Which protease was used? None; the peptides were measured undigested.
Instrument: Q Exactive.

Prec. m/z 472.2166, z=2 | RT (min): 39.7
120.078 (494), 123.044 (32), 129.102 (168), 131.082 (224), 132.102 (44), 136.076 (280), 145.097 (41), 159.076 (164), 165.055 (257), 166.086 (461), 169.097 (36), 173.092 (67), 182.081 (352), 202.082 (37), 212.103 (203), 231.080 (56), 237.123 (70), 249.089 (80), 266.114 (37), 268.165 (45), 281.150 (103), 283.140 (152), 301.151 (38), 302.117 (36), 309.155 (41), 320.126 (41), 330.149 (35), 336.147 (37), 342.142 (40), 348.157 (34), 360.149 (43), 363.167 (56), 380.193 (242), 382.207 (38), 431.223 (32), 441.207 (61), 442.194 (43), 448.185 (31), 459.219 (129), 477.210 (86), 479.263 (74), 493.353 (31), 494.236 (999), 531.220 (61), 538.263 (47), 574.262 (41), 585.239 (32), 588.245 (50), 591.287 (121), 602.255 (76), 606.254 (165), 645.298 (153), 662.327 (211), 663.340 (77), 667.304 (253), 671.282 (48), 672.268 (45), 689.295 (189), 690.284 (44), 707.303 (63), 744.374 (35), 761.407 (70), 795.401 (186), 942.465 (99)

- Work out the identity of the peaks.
  131.082 is a2 | 159.076 is b2 | 166.086 is y1 | 237.123 is y2 | 301.151 is int(SNV) | 302.117 is int(M[Oxidation]TA-H2O) | 320.126 is int(M[Oxidation]TA) | 330.149 is int(VM[Oxidation]T-H2O) | 342.142 is b4-H2O | 348.157 is int(VM[Oxidation]T) | 360.149 is b4 | 431.223 is a5 | 441.207 is b5-H2O | 442.194 is b5-NH3 | 448.185 is int(SNVM[Oxidation]) | 459.219 is b5 | 588.245 is b6-H2O | 606.254 is b6 | 689.295 is b7-H2O | 707.303 is b7

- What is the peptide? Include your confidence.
  SASNVM[Oxidation]TAF, firm
Probable co-eluting peptide: NPAPNPAVY/2 at m/z 471.74, with 182.081 is y1 | 212.103 is b2 | 281.150 is y2 | 283.140 is b3 | 380.193 is b4 | 494.236 is b5 | 591.287 is b6 | 662.327 is b7